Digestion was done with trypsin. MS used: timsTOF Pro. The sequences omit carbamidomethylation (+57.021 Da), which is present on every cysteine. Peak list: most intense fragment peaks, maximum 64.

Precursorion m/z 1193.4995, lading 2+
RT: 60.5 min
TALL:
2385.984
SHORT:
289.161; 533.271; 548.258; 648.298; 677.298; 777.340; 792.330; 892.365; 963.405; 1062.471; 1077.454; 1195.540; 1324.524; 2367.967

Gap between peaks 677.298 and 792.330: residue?
The gap amounts to 115.032; the matching residue is aspartate (D) at residue mass 115.027.

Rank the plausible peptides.
* AGYQLDEDAVSCGDIDECVGGR: 0.99

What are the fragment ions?
y(3) (289.161) | b(5) (533.271) | y(5) (548.258) | b(6) (648.298) | y(6) (677.298) | b(7) (777.340) | y(7) (792.330) | b(8) (892.365) | b(9) (963.405) | b(10) (1062.471) | y(10) (1077.454) | y(12) (1324.524) | precursor (2385.984)

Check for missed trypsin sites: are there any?
No site was missed.

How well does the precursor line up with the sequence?
The expected m/z is 1193.4997, making the error -0.2 ppm.

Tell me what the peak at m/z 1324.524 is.
The signal at m/z 1324.524 corresponds to y(12), namely the last 12 residues (SCGDIDECVGGR), charge 1+.

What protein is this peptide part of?
EGF-like domain-containing protein (A0A8C7SEL4, Oncorhynchus mykiss), residues 629 to 650 (other genes whose proteins hold it: 5).